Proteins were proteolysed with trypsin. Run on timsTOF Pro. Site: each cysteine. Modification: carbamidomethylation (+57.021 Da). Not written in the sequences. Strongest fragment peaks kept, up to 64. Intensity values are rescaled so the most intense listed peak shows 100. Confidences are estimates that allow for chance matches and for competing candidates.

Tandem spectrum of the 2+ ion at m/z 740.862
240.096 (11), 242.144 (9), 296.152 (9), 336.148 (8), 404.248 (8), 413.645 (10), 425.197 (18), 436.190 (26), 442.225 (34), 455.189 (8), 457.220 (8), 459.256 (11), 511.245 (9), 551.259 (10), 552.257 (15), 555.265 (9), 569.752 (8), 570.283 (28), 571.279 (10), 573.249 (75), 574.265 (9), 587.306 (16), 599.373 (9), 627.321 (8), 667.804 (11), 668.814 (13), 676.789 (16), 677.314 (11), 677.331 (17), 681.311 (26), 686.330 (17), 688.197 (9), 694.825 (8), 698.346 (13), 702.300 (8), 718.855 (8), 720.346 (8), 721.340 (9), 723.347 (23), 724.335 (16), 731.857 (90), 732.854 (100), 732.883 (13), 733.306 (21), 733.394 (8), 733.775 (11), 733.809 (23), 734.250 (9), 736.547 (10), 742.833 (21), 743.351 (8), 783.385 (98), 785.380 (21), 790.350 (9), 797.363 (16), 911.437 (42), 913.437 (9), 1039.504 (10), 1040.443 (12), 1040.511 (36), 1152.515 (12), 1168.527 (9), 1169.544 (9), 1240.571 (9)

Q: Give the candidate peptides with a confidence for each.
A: QLAEQQPIHTCR, 99%

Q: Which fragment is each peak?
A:
m/z 436.190: y3
m/z 573.249: y4
m/z 686.330: y5
m/z 783.385: y6
m/z 911.437: y7
m/z 1039.504: y8
m/z 1168.527: y9
m/z 242.144: b2
m/z 442.225: b4
m/z 570.283: b5
m/z 698.346: b6
m/z 511.245: y8-H2O++
m/z 296.152: b3-NH3
m/z 425.197: b4-NH3
m/z 681.311: b6-NH3
m/z 731.857: p-H2O++